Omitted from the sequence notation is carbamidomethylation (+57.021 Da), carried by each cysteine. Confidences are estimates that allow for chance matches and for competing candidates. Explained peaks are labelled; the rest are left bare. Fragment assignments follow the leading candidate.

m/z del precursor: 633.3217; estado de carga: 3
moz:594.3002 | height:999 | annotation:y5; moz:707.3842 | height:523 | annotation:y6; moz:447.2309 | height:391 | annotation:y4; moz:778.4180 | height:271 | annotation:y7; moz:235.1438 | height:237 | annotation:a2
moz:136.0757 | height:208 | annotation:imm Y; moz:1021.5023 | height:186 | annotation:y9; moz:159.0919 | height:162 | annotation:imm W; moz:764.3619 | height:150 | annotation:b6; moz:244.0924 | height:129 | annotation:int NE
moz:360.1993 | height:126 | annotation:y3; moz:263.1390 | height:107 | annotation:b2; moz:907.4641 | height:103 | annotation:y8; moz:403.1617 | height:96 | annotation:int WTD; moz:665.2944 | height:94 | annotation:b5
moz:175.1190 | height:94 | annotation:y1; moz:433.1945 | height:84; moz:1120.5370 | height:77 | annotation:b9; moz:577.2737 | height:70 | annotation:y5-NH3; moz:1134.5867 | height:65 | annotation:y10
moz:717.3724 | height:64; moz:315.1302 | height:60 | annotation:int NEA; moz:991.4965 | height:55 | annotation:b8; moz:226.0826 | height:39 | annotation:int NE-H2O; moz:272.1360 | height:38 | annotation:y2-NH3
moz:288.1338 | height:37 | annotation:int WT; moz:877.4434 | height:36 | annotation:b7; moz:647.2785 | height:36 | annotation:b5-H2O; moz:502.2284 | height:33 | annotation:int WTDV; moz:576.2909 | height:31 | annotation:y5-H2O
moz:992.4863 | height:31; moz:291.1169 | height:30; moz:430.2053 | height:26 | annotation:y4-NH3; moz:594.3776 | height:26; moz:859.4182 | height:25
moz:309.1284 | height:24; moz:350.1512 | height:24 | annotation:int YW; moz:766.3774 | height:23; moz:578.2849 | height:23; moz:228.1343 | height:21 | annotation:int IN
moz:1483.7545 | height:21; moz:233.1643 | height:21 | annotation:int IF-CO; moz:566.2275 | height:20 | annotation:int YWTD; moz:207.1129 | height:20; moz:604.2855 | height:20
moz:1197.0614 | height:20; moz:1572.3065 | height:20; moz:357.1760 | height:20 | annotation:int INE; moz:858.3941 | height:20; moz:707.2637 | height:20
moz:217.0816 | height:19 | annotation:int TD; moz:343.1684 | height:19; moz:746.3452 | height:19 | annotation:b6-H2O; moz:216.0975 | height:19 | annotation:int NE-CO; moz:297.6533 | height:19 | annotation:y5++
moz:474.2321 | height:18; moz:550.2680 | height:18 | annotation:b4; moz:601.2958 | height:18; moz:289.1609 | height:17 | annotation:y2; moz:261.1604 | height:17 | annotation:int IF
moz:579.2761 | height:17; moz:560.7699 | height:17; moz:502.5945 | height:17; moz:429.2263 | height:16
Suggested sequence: VYWTDVINEAIFSANR [secure, 99%]
Mods: none
Formula: C87H128N22O26
Calculated mass: 1896.9370 Da
Precursor error: +3.3 ppm
Intensity explained: 89%
Cleavages seen: 13 of 15
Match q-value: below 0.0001
Protein match: Low-density lipoprotein receptor (Ldlr, P35951)
Position in protein: 618-633
Measured neutral mass: 1896.943 Da
Residues whose order the peaks leave open: V1-Y2, W3-T4

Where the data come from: Sampled organism(s): Mus musculus. Experimental condition: strain: 4T1; tumor type: breast cancer; extract: membrane-enriched fraction. Cleavage enzyme: trypsin. The fragmentation method was HCD, and the measurements were made on Q Exactive.